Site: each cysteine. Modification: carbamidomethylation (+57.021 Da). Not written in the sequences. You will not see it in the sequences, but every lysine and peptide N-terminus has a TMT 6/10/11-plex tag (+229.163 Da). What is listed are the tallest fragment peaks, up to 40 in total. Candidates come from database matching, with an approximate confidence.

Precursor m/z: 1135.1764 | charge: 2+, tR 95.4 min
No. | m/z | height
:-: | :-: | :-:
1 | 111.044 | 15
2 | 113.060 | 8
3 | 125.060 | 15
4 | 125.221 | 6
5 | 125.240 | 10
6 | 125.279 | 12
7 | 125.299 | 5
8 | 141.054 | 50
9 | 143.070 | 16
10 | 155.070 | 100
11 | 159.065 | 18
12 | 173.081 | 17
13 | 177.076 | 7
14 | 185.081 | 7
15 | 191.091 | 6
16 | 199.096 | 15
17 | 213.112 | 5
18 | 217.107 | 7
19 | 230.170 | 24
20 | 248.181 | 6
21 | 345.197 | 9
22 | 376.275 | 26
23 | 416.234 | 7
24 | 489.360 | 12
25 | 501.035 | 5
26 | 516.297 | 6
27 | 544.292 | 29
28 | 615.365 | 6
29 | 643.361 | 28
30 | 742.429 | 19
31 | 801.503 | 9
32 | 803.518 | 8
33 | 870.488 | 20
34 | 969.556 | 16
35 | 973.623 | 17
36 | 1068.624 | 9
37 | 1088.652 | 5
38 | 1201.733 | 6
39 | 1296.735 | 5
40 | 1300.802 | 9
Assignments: 230.17 is whole tag | 345.20 is b1 | 376.28 is y1 | 416.23 is b2 | 489.36 is y2 | 516.30 is a3 | 544.29 is b3 | 615.37 is a4 | 643.36 is b4 | 742.43 is b5 | 803.52 is y5 | 870.49 is b6 | 969.56 is b7 | 973.62 is y7 | 1068.62 is b8 | 1088.65 is y8 | 1201.73 is y9 | 1296.74 is b10 | 1300.80 is y10
Candidates:
- DAQVVQVVLDGLSNILK (confidence 0.99)
Monoisotopic mass: 2268.3459 Da
Precursor mass error: -3.4 ppm
Explained intensity: 44%
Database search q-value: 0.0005
From protein: Importin subunit alpha (KPNA4, A0A8C5A8R2)
Residues: 400-416
Protein's organism: Gadus morhua

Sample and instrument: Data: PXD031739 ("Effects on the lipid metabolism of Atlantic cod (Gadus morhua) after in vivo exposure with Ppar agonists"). The sample originates from Gadus morhua. Experimental condition: material: liver. Digestion protease: trypsin. Acquisition details: instrument Q Exactive, fragmentation HCD.